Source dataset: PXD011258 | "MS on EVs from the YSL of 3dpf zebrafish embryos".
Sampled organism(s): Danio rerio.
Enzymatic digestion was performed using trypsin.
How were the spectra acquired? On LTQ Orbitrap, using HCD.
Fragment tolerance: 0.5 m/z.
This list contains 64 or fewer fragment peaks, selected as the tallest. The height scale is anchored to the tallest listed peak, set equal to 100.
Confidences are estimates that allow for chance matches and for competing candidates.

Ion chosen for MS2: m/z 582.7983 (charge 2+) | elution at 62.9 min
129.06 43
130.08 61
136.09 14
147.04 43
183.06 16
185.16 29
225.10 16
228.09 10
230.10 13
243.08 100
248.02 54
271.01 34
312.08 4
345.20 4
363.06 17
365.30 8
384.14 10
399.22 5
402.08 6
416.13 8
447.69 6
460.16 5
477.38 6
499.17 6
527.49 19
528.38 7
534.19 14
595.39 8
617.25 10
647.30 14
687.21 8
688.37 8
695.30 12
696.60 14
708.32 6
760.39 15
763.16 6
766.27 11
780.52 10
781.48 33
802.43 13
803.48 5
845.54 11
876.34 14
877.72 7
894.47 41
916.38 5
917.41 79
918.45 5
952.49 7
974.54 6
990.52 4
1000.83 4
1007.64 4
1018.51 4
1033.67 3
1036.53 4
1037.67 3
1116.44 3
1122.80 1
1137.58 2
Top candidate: (ac)-DLLFRDDTK 0.85 or something else 0.15
Modifications: acetylation on the N-terminus
Elemental formula: C51H81N13O18
Mass error: -0.2 ppm
Bond coverage: 7 of 8
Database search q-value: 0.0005
Protein match: Serotransferrin (TF, Q29443)
Organism: Bos taurus
Neutral mass: 1163.582 Da
Residues the ladder does not order: F4-R5
Fragment annotation: 129.06: y(1)-H2O, 130.08: a(1), 147.04: y(1), 230.10: y(2)-H2O, 243.08: a(2), 248.02: y(2), 271.01: b(2), 345.20: y(3)-H2O, 363.06: y(3), 384.14: b(3), 447.69: y(7) 2+, 460.16: y(4)-H2O, 617.25: y(5)-NH3, 687.21: b(5), 781.48: y(6), 802.43: b(6), 803.48: b(6) isotope, 876.34: y(7)-H2O, 894.47: y(7), 917.41: b(7), 918.45: b(7) isotope, 1007.64: y(8), 1018.51: b(8)